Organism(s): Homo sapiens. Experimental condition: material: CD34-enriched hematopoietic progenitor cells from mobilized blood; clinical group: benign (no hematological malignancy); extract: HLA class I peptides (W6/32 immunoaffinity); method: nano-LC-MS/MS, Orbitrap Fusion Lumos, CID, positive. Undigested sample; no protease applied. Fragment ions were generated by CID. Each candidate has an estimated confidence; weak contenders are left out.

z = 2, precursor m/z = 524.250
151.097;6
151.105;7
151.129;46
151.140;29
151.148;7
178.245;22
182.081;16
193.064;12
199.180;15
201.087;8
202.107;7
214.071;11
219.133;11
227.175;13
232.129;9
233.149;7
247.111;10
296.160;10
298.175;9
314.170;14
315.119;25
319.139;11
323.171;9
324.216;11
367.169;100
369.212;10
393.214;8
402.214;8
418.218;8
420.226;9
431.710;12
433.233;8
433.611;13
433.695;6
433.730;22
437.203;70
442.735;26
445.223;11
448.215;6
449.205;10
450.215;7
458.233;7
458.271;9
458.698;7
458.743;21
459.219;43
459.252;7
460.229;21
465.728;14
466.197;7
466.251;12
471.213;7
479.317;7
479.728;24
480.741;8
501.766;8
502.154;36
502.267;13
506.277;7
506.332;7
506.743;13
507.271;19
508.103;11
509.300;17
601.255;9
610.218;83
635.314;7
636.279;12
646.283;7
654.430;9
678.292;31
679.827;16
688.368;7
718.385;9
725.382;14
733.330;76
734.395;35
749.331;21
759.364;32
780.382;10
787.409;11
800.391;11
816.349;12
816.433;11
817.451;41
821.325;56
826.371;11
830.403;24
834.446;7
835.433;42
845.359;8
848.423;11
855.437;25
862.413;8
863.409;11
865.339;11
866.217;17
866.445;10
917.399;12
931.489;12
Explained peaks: y2 at 193.064; y7 at 821.325; b2 at 227.175; b7 at 855.437; b8^2+ at 479.728; y8-H2O^2+ at 458.698; b8-NH3^2+ at 471.213; a2 at 199.180
Likeliest peptide: ILNEHTFCA [strong, 90%]
Elemental formula: C46H70N12O14S | Calculated monoisotopic mass: 1046.4855 Da | Explained intensity: 9% | Protein match: Haptoglobin (HP, P00738) | Species: Homo sapiens | Precursor neutral mass: 1046.485 Da | Order not fixed by the main ion series: N3-F7